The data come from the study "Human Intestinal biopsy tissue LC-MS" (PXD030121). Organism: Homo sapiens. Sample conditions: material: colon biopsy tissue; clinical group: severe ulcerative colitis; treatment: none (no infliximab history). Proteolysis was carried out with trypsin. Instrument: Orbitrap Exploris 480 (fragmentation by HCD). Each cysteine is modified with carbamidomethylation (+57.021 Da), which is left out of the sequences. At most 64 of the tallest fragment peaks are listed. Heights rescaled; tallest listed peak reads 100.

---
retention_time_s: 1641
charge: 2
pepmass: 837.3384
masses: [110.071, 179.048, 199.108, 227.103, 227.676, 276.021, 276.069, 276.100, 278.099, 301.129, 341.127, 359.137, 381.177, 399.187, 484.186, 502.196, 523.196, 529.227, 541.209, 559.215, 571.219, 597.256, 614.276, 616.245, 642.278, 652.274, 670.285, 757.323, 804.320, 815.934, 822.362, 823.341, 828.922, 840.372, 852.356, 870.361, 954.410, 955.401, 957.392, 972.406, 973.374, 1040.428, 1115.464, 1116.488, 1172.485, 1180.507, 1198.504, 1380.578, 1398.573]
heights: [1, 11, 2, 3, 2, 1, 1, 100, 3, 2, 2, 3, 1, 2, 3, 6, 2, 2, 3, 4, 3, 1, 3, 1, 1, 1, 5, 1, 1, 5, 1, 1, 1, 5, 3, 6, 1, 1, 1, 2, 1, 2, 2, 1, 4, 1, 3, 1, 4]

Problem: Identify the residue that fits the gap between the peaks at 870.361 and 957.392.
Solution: Between the peaks lies a gap of 87.031, matching serine (S), for which the residue mass is 87.032.

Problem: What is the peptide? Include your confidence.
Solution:
1. EAPTCPDVSTNPEPC [99%]

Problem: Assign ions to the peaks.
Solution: 179.05 -> y1, 199.11 -> int PT, 227.10 -> int PE, 276.10 -> y2, 341.13 -> int PTC-18, 359.14 -> int PTC, 381.18 -> b4-18, 399.19 -> b4, 484.19 -> y4-18, 502.20 -> y4, 541.21 -> b5-18, 559.22 -> b5, 571.22 -> int PTCPD, 614.28 -> int PDVSTN, 616.25 -> y5, 670.29 -> int PTCPDV, 804.32 -> y7, 852.36 -> b8-18, 870.36 -> b8, 957.39 -> b9, 1040.43 -> b10-18, 1115.46 -> y10, 1172.49 -> b11, 1380.58 -> b13-18, 1398.57 -> b13

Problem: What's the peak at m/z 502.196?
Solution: The peak at m/z 502.196 is assigned to y4, which represents the last 4 residues (PEPC), charge 1+.